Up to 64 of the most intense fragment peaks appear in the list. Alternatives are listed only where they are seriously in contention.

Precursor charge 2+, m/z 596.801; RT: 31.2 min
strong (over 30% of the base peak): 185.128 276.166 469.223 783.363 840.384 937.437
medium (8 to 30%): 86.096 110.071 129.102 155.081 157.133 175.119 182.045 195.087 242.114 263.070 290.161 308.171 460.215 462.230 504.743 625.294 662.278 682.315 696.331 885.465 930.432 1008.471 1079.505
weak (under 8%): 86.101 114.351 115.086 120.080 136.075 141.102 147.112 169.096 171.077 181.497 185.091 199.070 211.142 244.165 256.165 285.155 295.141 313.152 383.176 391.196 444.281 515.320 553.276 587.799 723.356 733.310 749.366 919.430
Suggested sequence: LAAPGSAYADTR
Estimated confidence: 99%
Elemental formula: C51H81N15O18
Calculated monoisotopic mass: 1191.5884 Da
Bonds covered: 11 of 11
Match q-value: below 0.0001
Protein: FAD binding domain-containing protein (TGME49_220360, S8F5M8)
Location: 1343-1354
Organism: Toxoplasma gondii
Neutral mass: 1191.587 Da
Order not shown by the fragments: none
Peak labels:
y9: 937.437
y9++: 469.223
y2: 276.166
y8: 840.384
b2: 185.128
y7: 783.363
y5: 625.294
y10: 1008.471
a2: 157.133
y6: 696.331
immonium L/I: 86.096
internal PG: 155.081
y4: 462.230
y9-H2O++: 460.215
y10++: 504.743
y1: 175.119
internal PGS: 242.114
y11: 1079.505
internal APGS: 313.152
b3: 256.165
internal AP: 169.096
prec-H2O++: 587.799
internal AP-CO: 141.102
y9-H2O: 919.430
y3: 391.196
immonium Y: 136.075
y7-H2O++: 383.176

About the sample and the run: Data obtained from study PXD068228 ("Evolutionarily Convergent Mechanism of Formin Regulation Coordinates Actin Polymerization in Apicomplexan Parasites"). Species of origin: Toxoplasma gondii ME49. Sample details: strain: ME49; extract: in-gel tryptic digest. Enzymatic digestion was performed using trypsin. Spectrometer: Orbitrap Eclipse.